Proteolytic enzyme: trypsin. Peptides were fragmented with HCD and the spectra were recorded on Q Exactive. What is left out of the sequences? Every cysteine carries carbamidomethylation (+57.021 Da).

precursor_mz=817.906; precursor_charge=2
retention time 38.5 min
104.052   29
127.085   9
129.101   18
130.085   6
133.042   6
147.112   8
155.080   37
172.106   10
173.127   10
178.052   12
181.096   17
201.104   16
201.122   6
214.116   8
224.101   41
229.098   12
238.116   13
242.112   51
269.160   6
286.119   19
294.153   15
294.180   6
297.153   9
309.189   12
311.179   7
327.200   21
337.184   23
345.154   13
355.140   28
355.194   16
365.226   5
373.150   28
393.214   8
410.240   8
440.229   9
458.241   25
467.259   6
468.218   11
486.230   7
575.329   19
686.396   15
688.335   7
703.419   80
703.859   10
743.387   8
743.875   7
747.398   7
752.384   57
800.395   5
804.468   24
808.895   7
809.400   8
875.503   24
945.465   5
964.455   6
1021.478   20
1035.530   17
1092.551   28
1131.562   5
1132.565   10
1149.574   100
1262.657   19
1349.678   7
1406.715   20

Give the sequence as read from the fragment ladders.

With a charge of 2+, the precursor at m/z 817.906 amounts to 1633.797 Da as a neutral molecule.

Here is the y series, read from the C-terminus and starting from water plus a proton (19.018):
y1 147.112: +128.094 = K
y2 294.180: +147.068 = F
y ion 703.419: +409.239 = a gap of unknown composition
y ion 804.468: +101.049 = T
y ion 875.503: +71.035 = A
y ion 1035.530: +160.027 = C(+57.02)
y ion 1092.551: +57.021 = G
y ion 1149.574: +57.023 = G
y ion 1262.657: +113.083 = L/I
y ion 1349.678: +87.021 = S
y ion 1406.715: +57.037 = G
Last y ion to MH+: 228.09 = possibly M + P, or N + N

b-ion series, N-terminus onward, starting at 1.007 (a proton):
b2 229.098: +228.091 = possibly M + P, or N + N
b3 286.119: +57.021 = G
b4 373.150: +87.031 = S
b5 486.230: +113.080 = L/I

Putting the steps together: <gap 228.091>GSLGGCAT<gap 409.239>FK. This is not a full sequence. Each L may be isoleucine.

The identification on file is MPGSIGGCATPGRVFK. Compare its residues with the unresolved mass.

MP accounts for the 228.091 gap (calc. 228.093).
PGRV accounts for the 409.239 gap (calc. 409.244).
The peptide's calculated mass is 1633.807 Da.

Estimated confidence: almost certain
Marked peaks: 104.052 imm(M); 127.085 int(PG-CO); 129.101 y_1-H2O; 130.085 y_1-NH3; 133.042 imm(C(cam)); 147.112 y_1; 155.080 int(PG); 173.127 int(SI-CO); 201.104 a_2; 201.122 int(SI); 224.101 int(PGS-H2O); 229.098 b_2; 242.112 int(PGS); 286.119 b_3; 294.180 y_2; 311.179 int(PGR); 345.154 a_4; 355.140 b_4-H2O; 355.194 int(PGSI); 373.150 b_4; 458.241 a_5; 468.218 b_5-H2O; 486.230 b_5; 686.396 y_6-NH3; 703.419 y_6; 703.859 y_14^2; 743.875 y_15-NH3^2; 752.384 y_15^2; 804.468 y_7; 808.895 parent-H2O^2; 809.400 parent-H2O^2 isotope; 875.503 y_8; 1035.530 y_9; 1092.551 y_10; 1131.562 y_11-H2O; 1149.574 y_11; 1262.657 y_12; 1349.678 y_13; 1406.715 y_14